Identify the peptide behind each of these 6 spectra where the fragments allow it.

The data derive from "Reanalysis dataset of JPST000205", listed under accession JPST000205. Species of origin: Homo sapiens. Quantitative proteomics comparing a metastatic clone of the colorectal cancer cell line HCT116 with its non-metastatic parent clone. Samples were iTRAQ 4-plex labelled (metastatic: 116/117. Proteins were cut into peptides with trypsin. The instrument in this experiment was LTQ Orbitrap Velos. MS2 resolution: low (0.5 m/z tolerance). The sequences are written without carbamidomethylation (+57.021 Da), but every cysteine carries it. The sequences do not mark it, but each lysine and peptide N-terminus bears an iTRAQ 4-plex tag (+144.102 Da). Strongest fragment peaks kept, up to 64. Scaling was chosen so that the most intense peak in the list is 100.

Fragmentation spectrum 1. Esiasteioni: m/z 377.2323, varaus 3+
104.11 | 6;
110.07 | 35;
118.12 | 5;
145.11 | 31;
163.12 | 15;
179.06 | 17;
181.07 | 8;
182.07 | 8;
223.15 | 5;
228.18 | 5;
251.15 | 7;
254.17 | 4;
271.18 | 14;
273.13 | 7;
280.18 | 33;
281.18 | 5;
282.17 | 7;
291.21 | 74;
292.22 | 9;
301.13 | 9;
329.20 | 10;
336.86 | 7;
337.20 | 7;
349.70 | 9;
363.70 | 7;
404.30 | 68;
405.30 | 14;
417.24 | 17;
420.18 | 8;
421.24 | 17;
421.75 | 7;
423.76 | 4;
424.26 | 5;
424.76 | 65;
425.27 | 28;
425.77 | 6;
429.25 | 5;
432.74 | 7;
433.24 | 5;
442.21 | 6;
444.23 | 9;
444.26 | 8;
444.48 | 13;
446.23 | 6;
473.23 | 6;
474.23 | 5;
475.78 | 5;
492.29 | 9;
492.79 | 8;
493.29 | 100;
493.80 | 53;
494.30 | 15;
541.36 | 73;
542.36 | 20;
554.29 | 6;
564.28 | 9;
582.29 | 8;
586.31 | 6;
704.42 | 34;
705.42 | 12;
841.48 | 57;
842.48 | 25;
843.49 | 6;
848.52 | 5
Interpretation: SGPSLVPGK, 65% or IFSAYIK, 10% or something unlisted, 25%
More than one peptide fits the precursor and some of the fragments.
Neutral mass: 1128.675 Da
Matched peaks for the leading candidate: 291.21 -> y1, 841.48 -> y7, 842.48 -> y7 M+1, 421.24 -> y7++, 271.18 -> b2-H2O, 329.20 -> y5++, 420.18 -> b8++, 586.31 -> b5, 473.23 -> b4, 223.15 -> y3++

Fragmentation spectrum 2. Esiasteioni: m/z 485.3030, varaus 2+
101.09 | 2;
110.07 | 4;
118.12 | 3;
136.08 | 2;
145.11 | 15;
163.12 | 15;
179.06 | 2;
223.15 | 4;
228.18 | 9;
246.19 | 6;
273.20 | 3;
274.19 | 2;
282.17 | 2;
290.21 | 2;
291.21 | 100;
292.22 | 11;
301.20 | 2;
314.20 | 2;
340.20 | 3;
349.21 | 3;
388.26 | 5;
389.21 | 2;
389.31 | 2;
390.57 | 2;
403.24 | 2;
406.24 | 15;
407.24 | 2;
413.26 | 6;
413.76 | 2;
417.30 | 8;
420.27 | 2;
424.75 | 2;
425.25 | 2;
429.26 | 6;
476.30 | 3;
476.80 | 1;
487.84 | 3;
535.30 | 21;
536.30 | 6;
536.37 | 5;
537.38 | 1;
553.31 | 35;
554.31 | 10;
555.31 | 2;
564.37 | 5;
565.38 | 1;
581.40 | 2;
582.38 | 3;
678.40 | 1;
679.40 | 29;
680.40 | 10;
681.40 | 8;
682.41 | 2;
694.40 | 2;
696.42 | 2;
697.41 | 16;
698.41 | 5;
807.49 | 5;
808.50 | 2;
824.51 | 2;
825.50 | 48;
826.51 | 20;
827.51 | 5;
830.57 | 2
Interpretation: TAAPPPK, 25% or something unlisted, 75%
Neutral mass: 968.591 Da
Matched peaks: 291.21 -> y1, 679.40 -> b6, 680.40 -> b6 M+1, 246.19 -> b1, 273.20 -> y1-H2O, 476.30 -> parent-H2O++

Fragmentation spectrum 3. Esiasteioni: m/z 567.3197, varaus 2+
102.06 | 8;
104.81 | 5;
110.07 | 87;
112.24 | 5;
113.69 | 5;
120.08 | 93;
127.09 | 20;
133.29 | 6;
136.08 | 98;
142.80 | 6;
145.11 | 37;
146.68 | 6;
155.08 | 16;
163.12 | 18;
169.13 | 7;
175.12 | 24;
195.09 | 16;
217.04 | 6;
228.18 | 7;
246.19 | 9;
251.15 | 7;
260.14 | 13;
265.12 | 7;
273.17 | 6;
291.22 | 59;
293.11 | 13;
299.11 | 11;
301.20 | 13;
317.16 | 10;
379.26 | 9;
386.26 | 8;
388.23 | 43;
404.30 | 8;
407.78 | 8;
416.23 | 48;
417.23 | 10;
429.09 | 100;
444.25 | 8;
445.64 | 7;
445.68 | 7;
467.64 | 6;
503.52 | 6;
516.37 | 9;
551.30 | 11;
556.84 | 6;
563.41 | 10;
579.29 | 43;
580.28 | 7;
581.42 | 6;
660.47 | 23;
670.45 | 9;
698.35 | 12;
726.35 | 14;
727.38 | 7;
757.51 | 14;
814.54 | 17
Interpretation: QRSMAVAAR, 85% or something unlisted, 15%
PTMs: only the fixed ones | Chemical formula: C43[13C]3H84N17[15N]O13S | Calculated mass: 1132.6257 Da | Explained intensity: 22% | Taxon: Homo sapiens | Neutral mass: 1132.625 Da | Order not shown by the fragments: M4-A5
Matched peaks: 429.09 -> b2, 416.23 -> y4, 175.12 -> y1, 299.11 -> y3-H2O, 417.23 -> y4 M+1, 317.16 -> y3, 516.37 -> b3, 246.19 -> y2, 228.18 -> y2-H2O, 273.17 -> b1

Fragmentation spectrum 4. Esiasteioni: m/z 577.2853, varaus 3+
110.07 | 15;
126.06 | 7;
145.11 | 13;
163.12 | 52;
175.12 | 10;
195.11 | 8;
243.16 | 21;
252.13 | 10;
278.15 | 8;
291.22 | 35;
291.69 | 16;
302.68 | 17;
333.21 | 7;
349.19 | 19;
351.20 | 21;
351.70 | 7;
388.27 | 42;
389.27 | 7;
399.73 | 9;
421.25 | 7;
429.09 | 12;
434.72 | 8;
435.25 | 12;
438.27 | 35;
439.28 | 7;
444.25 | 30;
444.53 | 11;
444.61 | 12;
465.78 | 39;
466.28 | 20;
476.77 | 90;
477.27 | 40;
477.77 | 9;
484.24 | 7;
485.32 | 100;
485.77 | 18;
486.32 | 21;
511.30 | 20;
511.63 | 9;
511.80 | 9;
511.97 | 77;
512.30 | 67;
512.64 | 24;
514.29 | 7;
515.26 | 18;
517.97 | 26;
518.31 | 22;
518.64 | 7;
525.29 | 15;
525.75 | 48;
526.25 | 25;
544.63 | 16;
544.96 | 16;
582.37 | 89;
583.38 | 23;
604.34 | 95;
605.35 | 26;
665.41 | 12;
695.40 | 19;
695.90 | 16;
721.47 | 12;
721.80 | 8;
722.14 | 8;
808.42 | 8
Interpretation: no confident match
Neutral mass: 1728.834 Da

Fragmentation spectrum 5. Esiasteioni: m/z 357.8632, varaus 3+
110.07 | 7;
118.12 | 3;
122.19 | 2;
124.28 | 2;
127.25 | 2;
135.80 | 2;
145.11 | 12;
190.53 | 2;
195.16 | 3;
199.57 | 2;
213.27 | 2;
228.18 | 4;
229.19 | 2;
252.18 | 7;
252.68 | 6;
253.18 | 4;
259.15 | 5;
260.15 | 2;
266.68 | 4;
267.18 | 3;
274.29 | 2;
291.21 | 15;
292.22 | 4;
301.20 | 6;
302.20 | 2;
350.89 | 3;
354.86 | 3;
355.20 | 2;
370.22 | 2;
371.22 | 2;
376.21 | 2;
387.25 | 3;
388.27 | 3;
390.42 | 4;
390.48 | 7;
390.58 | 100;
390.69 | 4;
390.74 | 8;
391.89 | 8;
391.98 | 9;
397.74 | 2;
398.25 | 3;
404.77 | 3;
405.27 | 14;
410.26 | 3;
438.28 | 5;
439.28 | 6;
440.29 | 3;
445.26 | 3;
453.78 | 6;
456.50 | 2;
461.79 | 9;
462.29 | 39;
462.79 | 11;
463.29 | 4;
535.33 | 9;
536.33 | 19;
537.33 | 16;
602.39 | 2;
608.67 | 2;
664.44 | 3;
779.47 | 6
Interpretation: M(+15.99)VSGM(+15.99)VK, 40% or something unlisted, 60%
Neutral mass: 1070.568 Da
Matched peaks: 291.21 -> y1, 535.33 -> b4, 390.74 -> y6++, 390.48 -> y2

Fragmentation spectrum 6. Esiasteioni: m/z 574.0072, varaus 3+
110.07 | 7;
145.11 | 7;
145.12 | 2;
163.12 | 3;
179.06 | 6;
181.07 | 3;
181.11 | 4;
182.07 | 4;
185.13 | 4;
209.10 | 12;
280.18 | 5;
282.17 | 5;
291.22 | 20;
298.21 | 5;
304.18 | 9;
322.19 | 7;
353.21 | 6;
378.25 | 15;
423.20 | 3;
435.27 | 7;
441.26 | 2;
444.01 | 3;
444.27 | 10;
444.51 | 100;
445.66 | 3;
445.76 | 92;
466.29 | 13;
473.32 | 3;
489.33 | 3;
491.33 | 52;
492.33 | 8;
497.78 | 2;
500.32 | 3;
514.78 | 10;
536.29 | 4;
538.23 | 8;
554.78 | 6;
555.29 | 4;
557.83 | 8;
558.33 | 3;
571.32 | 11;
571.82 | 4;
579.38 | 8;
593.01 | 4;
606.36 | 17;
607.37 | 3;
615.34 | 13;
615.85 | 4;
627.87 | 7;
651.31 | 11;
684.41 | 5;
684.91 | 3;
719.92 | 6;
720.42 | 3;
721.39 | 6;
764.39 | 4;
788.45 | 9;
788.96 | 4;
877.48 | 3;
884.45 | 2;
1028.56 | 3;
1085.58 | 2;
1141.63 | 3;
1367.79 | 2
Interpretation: no reliable match
Neutral mass: 1719.000 Da